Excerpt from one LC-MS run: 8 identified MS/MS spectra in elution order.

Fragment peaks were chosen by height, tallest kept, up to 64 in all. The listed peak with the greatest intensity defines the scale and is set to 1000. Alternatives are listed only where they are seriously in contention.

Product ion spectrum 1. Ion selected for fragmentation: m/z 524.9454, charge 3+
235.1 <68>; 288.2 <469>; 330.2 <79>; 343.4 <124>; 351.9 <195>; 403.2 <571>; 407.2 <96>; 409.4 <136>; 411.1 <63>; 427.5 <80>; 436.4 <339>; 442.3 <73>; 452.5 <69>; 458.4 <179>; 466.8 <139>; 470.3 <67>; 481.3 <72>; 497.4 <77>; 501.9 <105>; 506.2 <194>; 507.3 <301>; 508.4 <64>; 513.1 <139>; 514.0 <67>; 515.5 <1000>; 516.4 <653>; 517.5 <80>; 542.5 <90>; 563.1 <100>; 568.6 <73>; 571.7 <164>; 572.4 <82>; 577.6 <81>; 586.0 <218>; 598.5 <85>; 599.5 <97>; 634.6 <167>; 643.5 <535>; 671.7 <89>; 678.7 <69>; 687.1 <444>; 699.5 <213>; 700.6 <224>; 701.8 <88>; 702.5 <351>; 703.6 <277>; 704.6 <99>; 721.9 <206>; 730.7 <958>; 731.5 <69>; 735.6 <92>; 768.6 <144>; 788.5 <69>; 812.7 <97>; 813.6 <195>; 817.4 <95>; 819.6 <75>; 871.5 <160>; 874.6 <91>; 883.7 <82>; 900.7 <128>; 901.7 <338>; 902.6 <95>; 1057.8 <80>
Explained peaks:
| m/z | ion |
|---|---|
| 288.2 | y_2 |
| 403.2 | y_3 |
| 702.5 | y_5 |
| 351.9 | y_5^2+ |
| 817.4 | y_6 |
| 409.4 | y_6^2+ |
| 874.6 | y_7 |
| 501.9 | y_8^2+ |
| 687.1 | y_11^2+ |
| 458.4 | y_11^3+ |
| 730.7 | y_12^2+ |
| 442.3 | b_4 |
| 699.5 | b_6 |
| 871.5 | b_8 |
| 436.4 | b_8^2+ |
| 1057.8 | b_9 |
| 586.0 | b_10^2+ |
| 643.5 | b_11^2+ |
| 427.5 | b_8-H2O^2+ |
Best hit: ISKIEQGDWIDLR
Confidence: 99%
Other contenders: none in contention
Bonds covered: 10 of 12

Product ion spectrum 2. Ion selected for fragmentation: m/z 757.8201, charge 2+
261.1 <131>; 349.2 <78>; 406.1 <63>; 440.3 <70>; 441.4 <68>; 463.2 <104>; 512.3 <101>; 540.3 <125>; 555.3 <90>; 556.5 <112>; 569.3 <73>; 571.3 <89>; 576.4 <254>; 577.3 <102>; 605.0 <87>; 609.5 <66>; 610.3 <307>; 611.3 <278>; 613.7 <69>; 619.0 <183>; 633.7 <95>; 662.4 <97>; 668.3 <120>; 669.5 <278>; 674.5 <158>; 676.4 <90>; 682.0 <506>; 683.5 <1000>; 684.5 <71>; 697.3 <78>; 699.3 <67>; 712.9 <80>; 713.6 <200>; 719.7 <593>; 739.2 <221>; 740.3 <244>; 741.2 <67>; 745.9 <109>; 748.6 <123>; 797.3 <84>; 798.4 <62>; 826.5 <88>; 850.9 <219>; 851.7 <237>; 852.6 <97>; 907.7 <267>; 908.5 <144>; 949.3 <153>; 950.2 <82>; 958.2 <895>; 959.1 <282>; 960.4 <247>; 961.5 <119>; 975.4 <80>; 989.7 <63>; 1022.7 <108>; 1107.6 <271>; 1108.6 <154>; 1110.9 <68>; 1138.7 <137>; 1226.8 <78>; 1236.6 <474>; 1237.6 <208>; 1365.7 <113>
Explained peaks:
| m/z | ion |
|---|---|
| 555.3 | y_4 |
| 975.4 | y_7 |
| 1138.7 | y_8 |
| 540.3 | b_5 |
| 668.3 | b_6 |
| 797.3 | b_7 |
| 960.4 | b_8 |
| 1107.6 | b_9 |
| 1236.6 | b_10 |
| 619.0 | b_10^2+ |
| 1365.7 | b_11 |
| 683.5 | b_11^2+ |
| 261.1 | y_2-H2O |
| 699.3 | y_11-H2O^2+ |
| 349.2 | a_4 |
| 512.3 | a_5 |
| 961.5 | b_8 isotope |
| 1108.6 | b_9 isotope |
| 1237.6 | b_10 isotope |
Best hit: VGGYYKEYFEEM
Confidence: 90%
Other contenders: none in contention
Bonds covered: 8 of 11

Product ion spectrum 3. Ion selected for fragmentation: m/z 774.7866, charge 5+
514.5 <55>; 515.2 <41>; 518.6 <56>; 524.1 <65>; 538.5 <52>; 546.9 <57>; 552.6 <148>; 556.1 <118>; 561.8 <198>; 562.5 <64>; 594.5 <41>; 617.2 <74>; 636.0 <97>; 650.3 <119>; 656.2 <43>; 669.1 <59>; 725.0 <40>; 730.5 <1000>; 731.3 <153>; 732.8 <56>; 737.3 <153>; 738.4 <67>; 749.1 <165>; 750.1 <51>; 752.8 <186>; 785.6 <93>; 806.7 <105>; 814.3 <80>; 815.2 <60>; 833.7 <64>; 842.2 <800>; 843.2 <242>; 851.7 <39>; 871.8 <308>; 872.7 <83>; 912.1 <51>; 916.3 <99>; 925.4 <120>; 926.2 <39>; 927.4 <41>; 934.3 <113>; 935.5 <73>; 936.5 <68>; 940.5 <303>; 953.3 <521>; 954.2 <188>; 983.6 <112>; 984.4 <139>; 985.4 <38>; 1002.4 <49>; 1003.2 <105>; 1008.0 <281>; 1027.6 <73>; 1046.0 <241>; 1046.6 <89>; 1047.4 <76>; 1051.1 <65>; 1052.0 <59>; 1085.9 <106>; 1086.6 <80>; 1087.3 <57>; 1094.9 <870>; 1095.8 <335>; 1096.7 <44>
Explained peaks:
| m/z | ion |
|---|---|
| 737.3 | y_6 |
| 871.8 | y_15^2+ |
| 953.3 | y_16^2+ |
| 636.0 | y_16^3+ |
| 1046.0 | y_18^2+ |
| 1094.9 | y_19^2+ |
| 730.5 | y_19^3+ |
| 806.7 | b_13^2+ |
| 842.2 | b_14^2+ |
| 934.3 | b_16^2+ |
| 983.6 | b_17^2+ |
| 738.4 | y_6 isotope |
Best hit: IPLKQPDWDKDQFAPSVYDENHPIGEIYQDIAK
Confidence: 90%
Other contenders: none in contention
Bonds covered: 7 of 32

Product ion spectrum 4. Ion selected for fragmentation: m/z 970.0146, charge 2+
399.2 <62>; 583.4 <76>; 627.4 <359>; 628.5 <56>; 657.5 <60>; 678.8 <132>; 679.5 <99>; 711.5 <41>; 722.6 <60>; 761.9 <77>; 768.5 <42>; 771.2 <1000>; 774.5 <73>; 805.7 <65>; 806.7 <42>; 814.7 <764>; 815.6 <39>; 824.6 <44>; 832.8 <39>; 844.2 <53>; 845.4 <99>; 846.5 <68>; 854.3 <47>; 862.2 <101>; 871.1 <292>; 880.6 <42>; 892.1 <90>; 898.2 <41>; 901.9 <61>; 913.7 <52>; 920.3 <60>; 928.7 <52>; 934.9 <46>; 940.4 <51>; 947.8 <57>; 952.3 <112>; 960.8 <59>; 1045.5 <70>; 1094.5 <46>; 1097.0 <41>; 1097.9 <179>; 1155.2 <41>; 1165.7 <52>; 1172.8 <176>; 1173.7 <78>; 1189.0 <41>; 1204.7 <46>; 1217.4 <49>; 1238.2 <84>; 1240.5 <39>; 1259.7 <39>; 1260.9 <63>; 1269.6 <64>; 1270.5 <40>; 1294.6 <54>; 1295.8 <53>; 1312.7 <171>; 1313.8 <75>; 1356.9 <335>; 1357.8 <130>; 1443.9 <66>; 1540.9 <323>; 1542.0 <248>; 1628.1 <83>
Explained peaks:
| m/z | ion |
|---|---|
| 627.4 | y_5 |
| 774.5 | y_6 |
| 845.4 | y_7 |
| 1172.8 | y_10 |
| 1259.7 | y_11 |
| 1356.9 | y_12 |
| 678.8 | y_12^2+ |
| 1443.9 | y_13 |
| 722.6 | y_13^2+ |
| 1540.9 | y_14 |
| 771.2 | y_14^2+ |
| 814.7 | y_15^2+ |
| 871.1 | y_16^2+ |
| 583.4 | b_6 |
| 1094.5 | b_11 |
| 1165.7 | b_12 |
| 1312.7 | b_13 |
| 862.2 | y_16-H2O^2+ |
| 628.5 | y_5 isotope |
| 1173.7 | y_10 isotope |
| 1313.8 | b_13 isotope |
| 1357.8 | y_12 isotope |
| 1542.0 | y_14 isotope |
Best hit: VVLSPSPSPDDAFPLIER
Confidence: 99%
Other contenders: none in contention
Bonds covered: 10 of 17

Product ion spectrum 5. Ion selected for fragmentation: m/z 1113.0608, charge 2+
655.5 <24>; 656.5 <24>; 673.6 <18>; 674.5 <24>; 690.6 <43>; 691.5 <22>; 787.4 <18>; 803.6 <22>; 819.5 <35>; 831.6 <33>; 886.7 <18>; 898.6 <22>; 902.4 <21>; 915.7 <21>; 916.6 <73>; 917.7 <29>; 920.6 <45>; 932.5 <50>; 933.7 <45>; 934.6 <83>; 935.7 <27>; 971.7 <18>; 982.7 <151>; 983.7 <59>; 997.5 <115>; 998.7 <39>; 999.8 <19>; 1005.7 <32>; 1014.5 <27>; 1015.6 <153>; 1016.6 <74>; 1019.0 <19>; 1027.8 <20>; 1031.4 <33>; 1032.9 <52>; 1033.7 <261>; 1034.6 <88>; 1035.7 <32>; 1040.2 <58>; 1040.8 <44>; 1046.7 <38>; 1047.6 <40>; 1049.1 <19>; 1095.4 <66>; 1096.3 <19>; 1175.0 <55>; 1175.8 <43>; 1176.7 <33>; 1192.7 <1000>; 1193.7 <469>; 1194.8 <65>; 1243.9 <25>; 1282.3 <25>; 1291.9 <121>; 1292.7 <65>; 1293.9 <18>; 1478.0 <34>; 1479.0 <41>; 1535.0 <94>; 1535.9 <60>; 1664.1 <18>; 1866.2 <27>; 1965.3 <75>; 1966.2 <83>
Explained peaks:
| m/z | ion |
|---|---|
| 690.6 | y_6 |
| 819.5 | y_7 |
| 982.7 | y_8 |
| 1192.7 | y_10 |
| 1291.9 | y_11 |
| 1478.0 | y_12 |
| 1535.0 | y_13 |
| 691.5 | b_6 |
| 934.6 | b_8 |
| 1033.7 | b_9 |
| 1243.9 | b_11 |
| 1535.9 | b_13 |
| 674.5 | b_6-NH3 |
| 916.6 | b_8-H2O |
| 1015.6 | b_9-H2O |
| 1005.7 | a_9 |
| 917.7 | b_8-H2O isotope |
| 935.7 | b_8 isotope |
| 983.7 | y_8 isotope |
| 1016.6 | b_9-H2O isotope |
| 1034.6 | b_9 isotope |
| 1193.7 | y_10 isotope |
| 1292.7 | y_11 isotope |
Best hit: IFVTTEGWVPIYEKDSVNQ
Confidence: 99%
Other contenders: none in contention
Bonds covered: 7 of 18

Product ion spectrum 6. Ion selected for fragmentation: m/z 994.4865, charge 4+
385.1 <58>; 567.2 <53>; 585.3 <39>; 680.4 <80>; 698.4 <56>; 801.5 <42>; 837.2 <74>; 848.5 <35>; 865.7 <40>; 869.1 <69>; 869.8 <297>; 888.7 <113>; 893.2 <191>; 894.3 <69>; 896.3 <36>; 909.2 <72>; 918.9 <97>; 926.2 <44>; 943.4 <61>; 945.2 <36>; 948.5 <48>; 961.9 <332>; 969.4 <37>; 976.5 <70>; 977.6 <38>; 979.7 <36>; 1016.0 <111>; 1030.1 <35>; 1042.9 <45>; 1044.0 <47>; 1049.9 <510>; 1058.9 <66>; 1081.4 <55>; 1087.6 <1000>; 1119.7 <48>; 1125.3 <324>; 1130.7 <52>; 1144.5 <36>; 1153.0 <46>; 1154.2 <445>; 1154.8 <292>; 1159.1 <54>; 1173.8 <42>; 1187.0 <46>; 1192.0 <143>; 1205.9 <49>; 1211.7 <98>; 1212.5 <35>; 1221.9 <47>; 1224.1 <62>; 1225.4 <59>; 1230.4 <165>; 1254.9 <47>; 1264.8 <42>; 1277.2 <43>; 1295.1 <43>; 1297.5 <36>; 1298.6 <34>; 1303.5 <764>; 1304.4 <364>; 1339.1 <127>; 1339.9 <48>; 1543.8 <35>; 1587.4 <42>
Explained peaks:
| m/z | ion |
|---|---|
| 801.5 | y_7 |
| 888.7 | y_8 |
| 1173.8 | y_11 |
| 1543.8 | y_14 |
| 918.9 | y_25^3+ |
| 961.9 | y_27^3+ |
| 1016.0 | y_28^3+ |
| 1087.6 | y_30^3+ |
| 1125.3 | y_31^3+ |
| 1154.2 | y_32^3+ |
| 585.3 | b_6-H2O |
| 1049.9 | y_29^3+ or b_20-H2O^2+ |
| 1192.0 | y_33^3+ or b_34^3+ |
| 1230.4 | y_34^3+ or b_35^3+ |
Best hit: EGTDLSIITYGAMVHESLKAADELEKDGISAEVVDLR
Confidence: 90%
Other contenders: none in contention
Bonds covered: 10 of 36

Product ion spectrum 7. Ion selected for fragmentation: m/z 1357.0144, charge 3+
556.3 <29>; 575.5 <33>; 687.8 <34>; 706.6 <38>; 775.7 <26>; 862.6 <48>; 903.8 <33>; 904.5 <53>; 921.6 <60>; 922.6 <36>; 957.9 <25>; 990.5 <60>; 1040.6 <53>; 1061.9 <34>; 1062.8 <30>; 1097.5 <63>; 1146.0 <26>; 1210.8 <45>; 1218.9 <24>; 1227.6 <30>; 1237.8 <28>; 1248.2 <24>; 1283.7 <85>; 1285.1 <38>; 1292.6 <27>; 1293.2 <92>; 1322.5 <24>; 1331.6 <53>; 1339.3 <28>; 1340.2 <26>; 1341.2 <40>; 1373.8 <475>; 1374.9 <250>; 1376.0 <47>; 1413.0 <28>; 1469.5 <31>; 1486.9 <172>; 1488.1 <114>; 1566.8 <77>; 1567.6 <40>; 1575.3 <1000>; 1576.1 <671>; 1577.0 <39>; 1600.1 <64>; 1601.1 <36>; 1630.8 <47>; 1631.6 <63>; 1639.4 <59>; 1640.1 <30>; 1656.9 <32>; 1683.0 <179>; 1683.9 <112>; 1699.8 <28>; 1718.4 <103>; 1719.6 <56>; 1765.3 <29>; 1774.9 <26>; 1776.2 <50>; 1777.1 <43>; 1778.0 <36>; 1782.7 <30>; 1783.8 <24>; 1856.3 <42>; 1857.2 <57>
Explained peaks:
| m/z | ion |
|---|---|
| 862.6 | y_8 |
| 1373.8 | y_14 |
| 1486.9 | y_15 |
| 1600.1 | y_16 |
| 1210.8 | y_23^2+ |
| 1339.3 | y_25^2+ |
| 1469.5 | y_27^2+ |
| 1782.7 | y_33^2+ |
| 1856.3 | y_34^2+ |
| 921.6 | b_8 |
| 904.5 | b_8-NH3 |
| 922.6 | b_8 isotope |
| 1374.9 | y_14 isotope |
| 1488.1 | y_15 isotope |
| 1601.1 | y_16 isotope |
Best hit: MNIFEASQPNFLEQLDLSKYTLLPNTAGASTAEEAVR
Confidence: 90%
Other contenders: none in contention
Bonds covered: 10 of 36

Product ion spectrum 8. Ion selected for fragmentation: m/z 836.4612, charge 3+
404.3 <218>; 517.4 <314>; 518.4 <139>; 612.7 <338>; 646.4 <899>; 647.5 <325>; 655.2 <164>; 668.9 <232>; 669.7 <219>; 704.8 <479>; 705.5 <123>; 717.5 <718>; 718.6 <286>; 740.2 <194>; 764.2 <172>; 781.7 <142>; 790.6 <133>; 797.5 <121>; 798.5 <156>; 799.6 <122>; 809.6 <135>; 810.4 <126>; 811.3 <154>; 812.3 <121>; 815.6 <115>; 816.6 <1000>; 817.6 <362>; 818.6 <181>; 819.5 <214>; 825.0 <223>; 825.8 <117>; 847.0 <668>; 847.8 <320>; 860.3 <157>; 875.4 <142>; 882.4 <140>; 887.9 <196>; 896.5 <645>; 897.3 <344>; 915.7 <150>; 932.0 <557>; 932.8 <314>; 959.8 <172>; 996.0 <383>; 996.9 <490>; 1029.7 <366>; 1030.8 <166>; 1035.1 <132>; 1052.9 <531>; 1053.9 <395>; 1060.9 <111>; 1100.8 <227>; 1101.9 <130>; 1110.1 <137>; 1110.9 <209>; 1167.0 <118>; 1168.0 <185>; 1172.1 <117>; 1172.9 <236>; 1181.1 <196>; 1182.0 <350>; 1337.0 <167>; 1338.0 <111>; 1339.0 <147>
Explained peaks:
| m/z | ion |
|---|---|
| 404.3 | y_3 |
| 517.4 | y_4 |
| 646.4 | y_5 |
| 717.5 | y_6 |
| 816.6 | y_7 |
| 915.7 | y_8 |
| 1029.7 | y_9 |
| 1100.8 | y_10 |
| 612.7 | b_12^2+ |
| 1337.0 | b_13 |
| 668.9 | b_13^2+ |
| 704.8 | b_14^2+ |
| 740.2 | b_15^2+ |
| 847.0 | b_17^2+ |
| 896.5 | b_18^2+ |
| 932.0 | b_19^2+ |
| 996.0 | b_20^2+ |
| 1052.9 | b_21^2+ |
| 518.4 | y_4 isotope |
| 647.5 | y_5 isotope |
| 718.6 | y_6 isotope |
| 817.6 | y_7 isotope |
| 1030.8 | y_9 isotope |
| 1101.9 | y_10 isotope |
| 1338.0 | b_13 isotope |
Best hit: AIVVQEAQKQAGIAANVVAEINDR
Confidence: 90%
Other contenders: none in contention
Bonds covered: 10 of 23

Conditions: The material is from Bacillus subtilis subsp. subtilis str. 168. Cells sonicated; optional small-protein enrichment on 8.5 nm pore styrene-divinylbenzene resin; TCEP/iodoacetamide; digestion with trypsin, Lys-C or Arg-C (RapiGest in main experiment); C18 tips; nanoLC C18 20 cm; top20 CID on Orbitrap Elite or top10 HCD on Q Exactive. Sample conditions: strain: 168 trp+; material: cells (intracellular proteins); extract: Arg-C digest; method: LTQ Orbitrap Elite, CID. Enzyme used for proteolysis: trypsin. Ions fragmented via CID. Expect fragment mass errors of up to 0.5 m/z.